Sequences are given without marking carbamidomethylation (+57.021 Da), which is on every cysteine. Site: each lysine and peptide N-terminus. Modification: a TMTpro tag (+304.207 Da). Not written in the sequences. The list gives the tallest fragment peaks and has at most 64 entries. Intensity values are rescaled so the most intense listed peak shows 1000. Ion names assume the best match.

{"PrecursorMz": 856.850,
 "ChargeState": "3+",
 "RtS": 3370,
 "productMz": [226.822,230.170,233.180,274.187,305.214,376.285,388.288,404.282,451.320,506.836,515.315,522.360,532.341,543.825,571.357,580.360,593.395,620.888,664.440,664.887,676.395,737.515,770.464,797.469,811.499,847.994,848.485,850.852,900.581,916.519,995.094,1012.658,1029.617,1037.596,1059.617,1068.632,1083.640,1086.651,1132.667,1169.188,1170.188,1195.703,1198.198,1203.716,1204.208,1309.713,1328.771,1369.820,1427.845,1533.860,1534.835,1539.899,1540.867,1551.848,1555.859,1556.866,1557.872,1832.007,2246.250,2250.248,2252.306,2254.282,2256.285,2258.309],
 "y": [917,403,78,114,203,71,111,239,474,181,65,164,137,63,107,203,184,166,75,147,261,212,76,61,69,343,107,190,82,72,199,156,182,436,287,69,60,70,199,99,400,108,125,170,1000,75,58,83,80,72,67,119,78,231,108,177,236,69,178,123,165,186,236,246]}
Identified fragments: 451.320 is y1 | 1059.617 is b10²⁺ | 1557.872 is b8 M+1 | 737.515 is b1 | 305.214 is cleaved tag | 580.360 is y2 | 995.094 is b9²⁺ | 850.852 is parent-H2O³⁺ | 1029.617 is b3 | 506.836 is y3²⁺ | 1556.866 is b8 | 620.888 is y5²⁺ | 1012.658 is y3 | 664.887 is b6²⁺ | 571.357 is y4²⁺ | 1369.820 is y6 | 900.581 is b2 | 1427.845 is b7 | 770.464 is y8²⁺ | 916.519 is y10²⁺ | 1086.651 is b4 | 1068.632 is b4-H2O | 1832.007 is y10 | 515.315 is b3²⁺ | 543.825 is b4²⁺ | 1328.771 is b6
First choice: KYEGLEVEKEK
Confidence: 99%
PTMs: only the fixed ones
Explained intensity: 33%
Bonds covered: 10 of 10
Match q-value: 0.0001
Protein: Trigger factor (tig, Q6MH01)
Location: 119-129
Observed mass: 2567.528 Da

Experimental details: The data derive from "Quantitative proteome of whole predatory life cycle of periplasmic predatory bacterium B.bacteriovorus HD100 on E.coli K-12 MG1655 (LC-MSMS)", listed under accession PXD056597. Species of origin: Bdellovibrio bacteriovorus HD100. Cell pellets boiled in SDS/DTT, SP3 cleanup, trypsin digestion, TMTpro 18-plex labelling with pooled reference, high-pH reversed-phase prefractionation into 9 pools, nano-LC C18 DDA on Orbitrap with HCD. Conditions of this sample: strain: HD100 and K-12 MG1655; material: cell pellet; genotype: wild type; medium: Ca/HEPES buffer. Proteins were subjected to digestion with trypsin. Which instrument? Orbitrap Fusion Lumos.